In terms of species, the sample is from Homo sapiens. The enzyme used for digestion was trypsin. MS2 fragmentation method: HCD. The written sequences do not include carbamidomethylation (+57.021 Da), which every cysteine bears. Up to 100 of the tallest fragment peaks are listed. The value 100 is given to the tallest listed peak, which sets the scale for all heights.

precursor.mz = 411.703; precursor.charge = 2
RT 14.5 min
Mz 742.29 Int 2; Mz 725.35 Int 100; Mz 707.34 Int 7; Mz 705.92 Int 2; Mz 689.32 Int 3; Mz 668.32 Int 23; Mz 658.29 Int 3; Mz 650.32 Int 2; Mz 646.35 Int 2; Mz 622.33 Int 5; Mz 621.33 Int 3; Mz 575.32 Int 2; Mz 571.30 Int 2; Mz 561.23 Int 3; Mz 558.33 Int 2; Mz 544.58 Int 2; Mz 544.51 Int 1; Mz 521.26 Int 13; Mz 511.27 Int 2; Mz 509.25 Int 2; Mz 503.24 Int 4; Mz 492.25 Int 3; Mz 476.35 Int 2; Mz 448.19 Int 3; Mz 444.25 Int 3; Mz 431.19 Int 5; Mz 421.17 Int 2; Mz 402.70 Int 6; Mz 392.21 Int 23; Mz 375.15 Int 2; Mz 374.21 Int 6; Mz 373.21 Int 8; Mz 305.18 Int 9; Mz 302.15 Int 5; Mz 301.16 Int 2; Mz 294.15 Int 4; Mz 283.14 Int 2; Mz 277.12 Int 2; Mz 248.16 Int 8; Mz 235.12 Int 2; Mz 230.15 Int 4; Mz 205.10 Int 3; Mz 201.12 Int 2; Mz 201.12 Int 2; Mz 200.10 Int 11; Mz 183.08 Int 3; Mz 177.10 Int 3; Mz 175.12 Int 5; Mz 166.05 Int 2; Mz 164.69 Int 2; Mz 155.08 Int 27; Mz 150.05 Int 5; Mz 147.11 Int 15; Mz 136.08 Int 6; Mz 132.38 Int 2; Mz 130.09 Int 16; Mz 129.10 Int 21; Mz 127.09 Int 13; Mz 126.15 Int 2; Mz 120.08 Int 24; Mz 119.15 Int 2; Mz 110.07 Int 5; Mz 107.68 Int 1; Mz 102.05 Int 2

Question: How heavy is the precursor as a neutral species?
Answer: The neutral mass is 821.391 Da, from (m/z − 1.00728) × 2.

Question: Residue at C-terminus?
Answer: Lysine, i.e. K.

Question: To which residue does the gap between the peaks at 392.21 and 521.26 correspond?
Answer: The match is glutamate (E): gap 129.05, residue mass 129.04.

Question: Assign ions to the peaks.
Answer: 147.11 (y1), 248.16 (y2), 305.18 (y3), 392.21 (y4), 521.26 (y5), 668.32 (y6), 725.35 (y7), 155.08 (b2), 302.15 (b3), 431.19 (b4), 129.10 (y1-H2O), 130.09 (y1-NH3), 230.15 (y2-H2O), 374.21 (y4-H2O), 503.24 (y5-H2O), 650.32 (y6-H2O), 707.34 (y7-H2O), 127.09 (a2), 402.70 (precursor-H2O++), 177.10 (int. GF-CO), 205.10 (int. GF), 277.12 (int. FE), 102.05 (Imm-E), 120.08 (Imm-F)

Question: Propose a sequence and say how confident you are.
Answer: PGFESGTK
Match confidence: almost certain, 99%
Close rivals: none found